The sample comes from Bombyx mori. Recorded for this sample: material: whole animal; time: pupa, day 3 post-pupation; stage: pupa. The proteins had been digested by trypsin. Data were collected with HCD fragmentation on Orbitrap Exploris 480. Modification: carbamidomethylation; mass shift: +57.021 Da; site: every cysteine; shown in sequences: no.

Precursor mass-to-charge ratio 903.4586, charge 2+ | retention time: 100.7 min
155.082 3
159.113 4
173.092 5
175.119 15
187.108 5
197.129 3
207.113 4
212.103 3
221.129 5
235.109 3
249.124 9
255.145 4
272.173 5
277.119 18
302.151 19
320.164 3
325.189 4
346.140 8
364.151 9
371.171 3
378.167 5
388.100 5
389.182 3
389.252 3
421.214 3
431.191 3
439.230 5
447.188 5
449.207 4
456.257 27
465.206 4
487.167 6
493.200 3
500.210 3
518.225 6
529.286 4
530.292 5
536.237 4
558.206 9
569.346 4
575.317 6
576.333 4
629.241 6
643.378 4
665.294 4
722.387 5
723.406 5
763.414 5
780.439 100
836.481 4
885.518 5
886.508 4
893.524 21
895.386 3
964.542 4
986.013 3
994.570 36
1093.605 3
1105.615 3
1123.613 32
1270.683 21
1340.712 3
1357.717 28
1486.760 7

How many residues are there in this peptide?
16 residues.

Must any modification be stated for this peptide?
No, there is none to report.

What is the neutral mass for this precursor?
Neutral mass = 2 × (m/z − 1.00728) = 1804.903 Da.

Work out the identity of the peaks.
175.12 = y1, 272.17 = y2, 456.26 = y4, 569.35 = y5, 780.44 = y7, 893.52 = y8, 994.57 = y9, 1123.61 = y10, 1270.68 = y11, 1357.72 = y12, 1486.76 = y13, 173.09 = b2, 320.16 = b3, 449.21 = b4, 536.24 = b5, 255.15 = y2-17, 439.23 = y4-17, 763.41 = y7-17, 1105.62 = y10-18, 155.08 = b2-18, 302.15 = b3-18, 431.19 = b4-18, 518.23 = b5-18, 665.29 = b6-18, 895.39 = b8-18, 207.11 = int SF-28, 212.10 = int PN, 221.13 = int TF-28, 235.11 = int SF, 249.12 = int TF, 277.12 = int FE, 325.19 = int LPN, 346.14 = int FES-18, 364.15 = int FES, 378.17 = int TFE

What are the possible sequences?
1. ATFESFETLPNLPSPR: 99%

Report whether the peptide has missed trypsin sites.
There are none.